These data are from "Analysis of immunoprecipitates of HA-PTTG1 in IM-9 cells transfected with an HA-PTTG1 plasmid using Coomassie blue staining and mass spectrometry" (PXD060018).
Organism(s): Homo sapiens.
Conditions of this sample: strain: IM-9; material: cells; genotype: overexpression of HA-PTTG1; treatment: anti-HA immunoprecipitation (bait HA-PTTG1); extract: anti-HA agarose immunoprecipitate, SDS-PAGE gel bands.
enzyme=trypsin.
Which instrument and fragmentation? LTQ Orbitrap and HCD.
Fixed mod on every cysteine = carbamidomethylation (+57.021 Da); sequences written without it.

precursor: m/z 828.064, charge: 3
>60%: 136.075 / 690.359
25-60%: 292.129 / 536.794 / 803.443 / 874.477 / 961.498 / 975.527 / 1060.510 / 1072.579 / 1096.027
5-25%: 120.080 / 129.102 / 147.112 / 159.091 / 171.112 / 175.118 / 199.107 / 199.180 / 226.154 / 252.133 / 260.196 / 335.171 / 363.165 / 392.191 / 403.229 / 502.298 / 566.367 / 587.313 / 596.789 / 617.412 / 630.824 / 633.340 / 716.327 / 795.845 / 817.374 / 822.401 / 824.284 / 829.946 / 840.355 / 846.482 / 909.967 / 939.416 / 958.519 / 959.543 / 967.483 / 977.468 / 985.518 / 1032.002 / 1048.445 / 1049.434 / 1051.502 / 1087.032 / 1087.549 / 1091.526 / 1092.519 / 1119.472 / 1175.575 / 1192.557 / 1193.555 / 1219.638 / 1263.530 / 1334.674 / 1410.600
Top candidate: AGYAGEDCPKVDFPTAIGMVVER [0.99]
Modified residues: only the fixed ones
Monoisotopic mass: 2481.1668 Da
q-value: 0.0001
Protein match: Actin-like protein 6A (ACTL6A, O96019)
Measured neutral mass: 2481.170 Da
Residues whose order the peaks leave open: A1-Y3, P9-K10, V21-E22
Annotation:
175.12 → y1
403.23 → y3
502.30 → y4
633.34 → y5
690.36 → y6
803.44 → y7
874.48 → y8
975.53 → y9
1072.58 → y10
536.79 → y10^2+
1219.64 → y11
1334.67 → y12
829.95 → y15^2+
909.97 → y16^2+
967.48 → y17^2+
1032.00 → y18^2+
1060.51 → y19^2+
1096.03 → y20^2+
292.13 → b3
363.17 → b4
824.28 → b8
1049.43 → b10
1263.53 → b12
1410.60 → b13
1051.50 → y19-H2O^2+
1087.03 → y20-H2O^2+
795.85 → b15-H2O^2+
335.17 → a4
171.11 → internal-IG
199.11 → internal-PT
226.15 → internal-PK
587.31 → internal-PKVDF
120.08 → immonium F
136.08 → immonium Y